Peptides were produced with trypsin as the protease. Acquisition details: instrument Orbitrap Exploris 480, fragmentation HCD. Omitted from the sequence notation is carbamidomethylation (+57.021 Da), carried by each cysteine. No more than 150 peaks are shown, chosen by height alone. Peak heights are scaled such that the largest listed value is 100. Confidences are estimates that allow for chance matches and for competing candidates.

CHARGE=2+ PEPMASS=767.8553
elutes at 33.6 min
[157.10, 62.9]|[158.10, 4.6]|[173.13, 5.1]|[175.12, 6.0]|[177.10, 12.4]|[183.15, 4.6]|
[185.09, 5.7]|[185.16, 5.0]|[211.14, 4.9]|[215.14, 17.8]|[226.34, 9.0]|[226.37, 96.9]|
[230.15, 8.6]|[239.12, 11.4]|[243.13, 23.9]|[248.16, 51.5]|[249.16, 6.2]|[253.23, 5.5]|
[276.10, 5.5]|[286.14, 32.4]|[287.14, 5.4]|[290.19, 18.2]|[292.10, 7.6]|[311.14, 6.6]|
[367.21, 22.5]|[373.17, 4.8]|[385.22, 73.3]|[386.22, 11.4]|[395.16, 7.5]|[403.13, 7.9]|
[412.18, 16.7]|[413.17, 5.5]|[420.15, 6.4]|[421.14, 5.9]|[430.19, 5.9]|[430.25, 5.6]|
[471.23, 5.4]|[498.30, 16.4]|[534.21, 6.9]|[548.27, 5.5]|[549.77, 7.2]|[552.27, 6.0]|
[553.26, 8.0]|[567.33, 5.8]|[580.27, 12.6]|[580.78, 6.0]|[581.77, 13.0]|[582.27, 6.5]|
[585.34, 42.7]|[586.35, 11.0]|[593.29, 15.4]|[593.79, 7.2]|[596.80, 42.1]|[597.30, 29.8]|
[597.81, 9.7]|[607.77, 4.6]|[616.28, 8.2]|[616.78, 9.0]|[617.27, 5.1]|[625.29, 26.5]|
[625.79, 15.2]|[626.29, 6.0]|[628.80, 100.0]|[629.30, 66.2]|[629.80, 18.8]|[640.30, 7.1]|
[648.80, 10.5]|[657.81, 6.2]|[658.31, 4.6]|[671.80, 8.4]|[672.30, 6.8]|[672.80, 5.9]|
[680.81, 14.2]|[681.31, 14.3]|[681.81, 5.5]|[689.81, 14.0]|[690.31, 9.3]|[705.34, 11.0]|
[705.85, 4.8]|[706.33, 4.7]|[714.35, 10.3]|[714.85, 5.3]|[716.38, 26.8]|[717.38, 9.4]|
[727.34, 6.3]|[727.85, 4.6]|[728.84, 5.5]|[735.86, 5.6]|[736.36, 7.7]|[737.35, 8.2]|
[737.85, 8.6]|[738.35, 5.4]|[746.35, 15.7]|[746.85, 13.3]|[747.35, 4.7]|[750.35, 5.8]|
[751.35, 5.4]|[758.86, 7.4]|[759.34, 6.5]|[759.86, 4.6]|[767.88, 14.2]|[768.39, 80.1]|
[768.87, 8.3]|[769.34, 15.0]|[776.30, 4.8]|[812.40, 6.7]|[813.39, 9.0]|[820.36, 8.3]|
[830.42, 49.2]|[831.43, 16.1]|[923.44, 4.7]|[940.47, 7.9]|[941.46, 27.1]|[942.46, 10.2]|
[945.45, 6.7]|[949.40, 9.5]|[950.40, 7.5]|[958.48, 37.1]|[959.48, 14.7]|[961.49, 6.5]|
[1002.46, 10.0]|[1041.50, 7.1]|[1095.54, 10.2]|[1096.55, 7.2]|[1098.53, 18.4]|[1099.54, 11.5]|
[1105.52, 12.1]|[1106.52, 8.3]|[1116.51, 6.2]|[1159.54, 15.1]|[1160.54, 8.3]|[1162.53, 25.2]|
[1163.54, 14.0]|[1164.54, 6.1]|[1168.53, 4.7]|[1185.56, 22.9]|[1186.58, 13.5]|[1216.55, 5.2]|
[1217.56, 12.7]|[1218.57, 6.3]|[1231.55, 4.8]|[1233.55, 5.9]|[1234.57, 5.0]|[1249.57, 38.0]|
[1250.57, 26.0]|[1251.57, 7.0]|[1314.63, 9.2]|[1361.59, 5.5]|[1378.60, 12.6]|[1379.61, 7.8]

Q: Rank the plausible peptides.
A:
#1 (+43.01)-LESGM(+15.99)QNMSIHTK: 90%

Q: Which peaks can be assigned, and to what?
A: 157.10 -> b1, 158.10 -> b1 13C, 230.15 -> y2-H2O, 239.12 -> int HT, 248.16 -> y2, 249.16 -> y2 13C, 276.10 -> int M(+15.99)Q, 286.14 -> b2, 287.14 -> b2 13C, 292.10 -> int SGM(+15.99), 367.21 -> y3-H2O, 373.17 -> b3, 385.22 -> y3, 386.22 -> y3 13C, 412.18 -> b4-H2O, 420.15 -> int SGM(+15.99)Q, 421.14 -> int ESGM(+15.99), 430.19 -> b4, 471.23 -> y8-NH3^2, 498.30 -> y4, 549.77 -> y10-CH4SO^2, 553.26 -> y9^2, 567.33 -> y5-H2O, 581.77 -> y10^2, 582.27 -> y10^2 13C, 585.34 -> y5, 586.35 -> y5 13C, 593.29 -> y11-CH4SO^2, 593.79 -> y11-CH4SO^2 13C, 616.28 -> y11-H2O^2, 616.78 -> y11-NH3^2, 625.29 -> y11^2, 625.79 -> y11^2 13C, 626.29 -> y11^2 13C2, 657.81 -> y12-CH4SO^2, 658.31 -> y12-CH4SO^2 13C, 680.81 -> y12-H2O^2, 681.31 -> y12-H2O^2 13C, 681.81 -> y12-H2O^2 13C2, 689.81 -> y12^2, 690.31 -> y12^2 13C, 716.38 -> y6, 717.38 -> y6 13C, 759.34 -> p-NH3^2, 812.40 -> y7-H2O, 813.39 -> y7-NH3, 830.42 -> y7, 831.43 -> y7 13C, 940.47 -> y8-H2O, 941.46 -> y8-NH3, 942.46 -> y8-NH3 13C, 958.48 -> y8, 959.48 -> y8 13C, 1098.53 -> y10-CH4SO, 1099.54 -> y10-CH4SO 13C, 1105.52 -> y9, 1106.52 -> y9 13C, 1162.53 -> y10, 1163.54 -> y10 13C, 1164.54 -> y10 13C2, 1185.56 -> y11-CH4SO, 1186.58 -> y11-CH4SO 13C, 1231.55 -> y11-H2O, 1249.57 -> y11, 1250.57 -> y11 13C, 1251.57 -> y11 13C2, 1361.59 -> y12-NH3, 1378.60 -> y12, 1379.61 -> y12 13C

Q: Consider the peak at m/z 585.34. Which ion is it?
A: m/z 585.34 is assigned as y5, that is, the last 5 residues (SIHTK), charge 1+.

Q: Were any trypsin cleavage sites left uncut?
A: Zero.

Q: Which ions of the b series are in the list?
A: b1, b2, b3 and b4.